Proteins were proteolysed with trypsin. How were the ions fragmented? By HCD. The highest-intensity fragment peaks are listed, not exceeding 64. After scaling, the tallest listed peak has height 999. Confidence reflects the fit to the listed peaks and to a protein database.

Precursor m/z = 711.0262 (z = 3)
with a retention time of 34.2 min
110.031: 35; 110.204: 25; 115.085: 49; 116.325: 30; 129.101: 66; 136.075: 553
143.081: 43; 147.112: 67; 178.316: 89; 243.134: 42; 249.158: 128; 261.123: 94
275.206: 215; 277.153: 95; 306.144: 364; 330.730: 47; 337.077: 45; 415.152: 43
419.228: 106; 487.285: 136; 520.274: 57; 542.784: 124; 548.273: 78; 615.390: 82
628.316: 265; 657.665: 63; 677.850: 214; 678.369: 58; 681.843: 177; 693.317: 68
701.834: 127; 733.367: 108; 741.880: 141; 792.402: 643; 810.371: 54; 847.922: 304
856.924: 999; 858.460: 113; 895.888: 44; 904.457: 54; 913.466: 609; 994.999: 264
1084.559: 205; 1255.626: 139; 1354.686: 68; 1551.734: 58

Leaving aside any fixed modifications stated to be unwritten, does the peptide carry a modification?
Yes, specifically deamidation on N18.

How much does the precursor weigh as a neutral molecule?
(m/z − 1.00728) × 3 = 2130.057 Da.

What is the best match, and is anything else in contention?
AAYLETQVGNPEGADKPN(+0.98)KK 98%

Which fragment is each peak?
a2	115.085
y1-H2O	129.101
Imm-Y	136.075
b2	143.081
y1	147.112
int. LE	243.134
int. YL-CO	249.158
y2	275.206
int. YL	277.153
b3	306.144
b4	419.228
y4	487.285
a5	520.274
y10^2	542.784
b5	548.273
y12^2	628.316
y13^2	677.850
y14-NH3^2	733.367
y14^2	741.880
y15^2	792.402
y16-H2O^2	847.922
y16^2	856.924
y8	858.460
y17-H2O^2	904.457
y17^2	913.466
y18^2	994.999
y10	1084.559
y12	1255.626
y13	1354.686